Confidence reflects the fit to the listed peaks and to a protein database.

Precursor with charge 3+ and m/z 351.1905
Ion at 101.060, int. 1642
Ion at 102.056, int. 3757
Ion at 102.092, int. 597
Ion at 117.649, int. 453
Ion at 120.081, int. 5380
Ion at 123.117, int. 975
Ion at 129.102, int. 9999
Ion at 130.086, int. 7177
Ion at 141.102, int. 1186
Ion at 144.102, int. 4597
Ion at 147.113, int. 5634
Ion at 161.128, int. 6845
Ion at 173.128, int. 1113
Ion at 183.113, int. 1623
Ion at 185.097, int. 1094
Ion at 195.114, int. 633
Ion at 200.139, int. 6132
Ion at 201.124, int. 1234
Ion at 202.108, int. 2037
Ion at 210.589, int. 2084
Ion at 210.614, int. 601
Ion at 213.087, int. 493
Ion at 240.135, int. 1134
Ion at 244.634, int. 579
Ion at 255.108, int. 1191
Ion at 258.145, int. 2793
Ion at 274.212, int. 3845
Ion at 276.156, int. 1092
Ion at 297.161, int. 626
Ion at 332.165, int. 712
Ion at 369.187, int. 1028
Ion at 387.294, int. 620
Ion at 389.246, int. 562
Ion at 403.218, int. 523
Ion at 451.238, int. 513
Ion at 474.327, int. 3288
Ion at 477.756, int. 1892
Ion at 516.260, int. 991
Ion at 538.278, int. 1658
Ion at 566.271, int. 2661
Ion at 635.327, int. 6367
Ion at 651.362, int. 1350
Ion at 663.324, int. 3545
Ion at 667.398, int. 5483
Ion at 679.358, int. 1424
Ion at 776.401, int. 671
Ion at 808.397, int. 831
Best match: PDRFFLEK
Confidence in the match: high, 99%
Theoretical neutral mass: 1050.5498 Da
Matched intensity: 50%
Bonds covered: 7 of 7
Observed mass: 1050.550 Da
Termini: one end was not made by the enzyme
Residues the ladder does not order: none
Peak assignments: imm E (102.056), imm F (120.081), y1-H2O (129.102), y1-NH3 (130.086), y1 (147.113), b3^2 (185.097), b2 (213.087), y2-H2O (258.145), y2 (276.156), b5^2 (332.165), b3 (369.187), y3 (389.246), y7^2 (477.756), b4 (516.260), internal DRFF (566.271), a5 (635.327), b5 (663.324), b6 (776.401)

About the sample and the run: Sample origin: Bacillus subtilis subsp. subtilis str. 168. Recorded for this sample: strain: 168. The peptides result from digestion with trypsin. These spectra were measured on Q Exactive.